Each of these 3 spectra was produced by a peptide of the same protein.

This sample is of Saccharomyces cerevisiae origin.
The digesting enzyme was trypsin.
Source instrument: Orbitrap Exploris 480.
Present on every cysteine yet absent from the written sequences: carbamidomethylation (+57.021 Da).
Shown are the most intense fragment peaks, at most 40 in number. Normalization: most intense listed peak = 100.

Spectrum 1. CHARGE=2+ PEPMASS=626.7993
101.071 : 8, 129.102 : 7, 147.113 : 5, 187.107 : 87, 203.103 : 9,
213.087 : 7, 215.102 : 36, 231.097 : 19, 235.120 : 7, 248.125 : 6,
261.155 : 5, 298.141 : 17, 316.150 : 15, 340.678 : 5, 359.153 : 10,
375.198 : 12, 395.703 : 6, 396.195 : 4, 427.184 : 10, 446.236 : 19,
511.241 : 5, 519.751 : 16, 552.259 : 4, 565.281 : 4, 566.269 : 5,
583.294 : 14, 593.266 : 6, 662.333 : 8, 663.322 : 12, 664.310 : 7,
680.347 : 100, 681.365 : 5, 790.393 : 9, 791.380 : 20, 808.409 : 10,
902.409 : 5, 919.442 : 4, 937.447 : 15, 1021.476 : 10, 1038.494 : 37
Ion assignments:
147.113 y1
261.155 y2
375.198 y3
446.236 y4
583.294 y5
680.347 y6
340.678 y6 2+
808.409 y7
937.447 y8
1038.494 y9
519.751 y9 2+
215.102 b2
316.150 b3
129.102 y1-H2O
566.269 y5-NH3
663.322 y6-NH3
791.380 y7-NH3
396.195 y7-NH3 2+
919.442 y8-H2O
1021.476 y9-NH3
511.241 y9-NH3 2+
298.141 b3-H2O
427.184 b4-H2O
187.107 a2
203.103 internal TE-CO
213.087 internal TE-H2O
231.097 internal TE
235.120 internal PH
359.153 internal TEQ
101.071 imm(Q)
Top hit: DVTEQPHANNK - 0.99

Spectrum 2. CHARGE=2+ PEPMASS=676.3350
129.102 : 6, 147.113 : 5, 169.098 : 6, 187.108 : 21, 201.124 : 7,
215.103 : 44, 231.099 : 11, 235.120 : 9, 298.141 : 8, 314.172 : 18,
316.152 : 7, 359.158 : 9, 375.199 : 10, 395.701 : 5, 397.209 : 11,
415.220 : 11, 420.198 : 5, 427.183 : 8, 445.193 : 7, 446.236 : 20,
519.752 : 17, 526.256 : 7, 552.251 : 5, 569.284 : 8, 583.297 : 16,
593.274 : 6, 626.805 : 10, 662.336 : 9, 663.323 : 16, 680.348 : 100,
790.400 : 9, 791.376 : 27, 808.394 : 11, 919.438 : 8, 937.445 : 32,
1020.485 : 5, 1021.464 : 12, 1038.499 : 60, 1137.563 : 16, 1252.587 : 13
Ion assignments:
147.113 y1
375.199 y3
446.236 y4
583.297 y5
680.348 y6
937.445 y8
1038.499 y9
519.752 y9 2+
1137.563 y10
569.284 y10 2+
1252.587 y11
626.805 y11 2+
215.103 b2
314.172 b3
415.220 b4
129.102 y1-H2O
663.323 y6-NH3
791.376 y7-NH3
919.438 y8-H2O
1020.485 y9-H2O
1021.464 y9-NH3
397.209 b4-H2O
526.256 b5-H2O
187.108 a2
201.124 internal VT
231.099 internal TE
235.120 internal PH
298.141 internal DVT-H2O
316.152 internal DVT
359.158 internal TEQ
420.198 internal PHAN
445.193 internal DVTE
Top hit: VDVTEQPHANNK - 0.99

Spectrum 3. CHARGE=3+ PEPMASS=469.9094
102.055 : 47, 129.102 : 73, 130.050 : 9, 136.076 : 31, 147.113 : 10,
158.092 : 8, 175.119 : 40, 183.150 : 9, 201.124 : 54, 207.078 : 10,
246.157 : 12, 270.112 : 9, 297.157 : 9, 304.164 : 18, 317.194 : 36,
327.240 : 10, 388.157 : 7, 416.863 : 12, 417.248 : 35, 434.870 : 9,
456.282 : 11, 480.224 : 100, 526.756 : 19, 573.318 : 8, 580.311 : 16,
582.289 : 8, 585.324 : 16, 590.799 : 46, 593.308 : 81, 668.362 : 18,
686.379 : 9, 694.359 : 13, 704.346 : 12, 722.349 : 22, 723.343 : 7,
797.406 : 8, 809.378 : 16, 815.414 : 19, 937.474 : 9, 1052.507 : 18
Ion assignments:
175.119 y1
246.157 y2
317.194 y3
480.224 y4
593.308 y5
297.157 y5 2+
722.349 y6
327.240 b3
456.282 b4
585.324 b5
686.379 b6
815.414 b7
158.092 y1-NH3
704.346 y6-H2O
668.362 b6-H2O
797.406 b7-H2O
102.055 imm(E)
Top hit: KVVEETELM(+31.99)AAR - 0.90

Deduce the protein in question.
Small ribosomal subunit protein mS23 (RSM25, P40496).

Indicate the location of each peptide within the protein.
VDVTEQPHANNK (61-72), DVTEQPHANNK (62-72), KVVEETELMAAR (223-234).

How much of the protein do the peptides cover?
Coverage by residue: 24 of 264 (9%).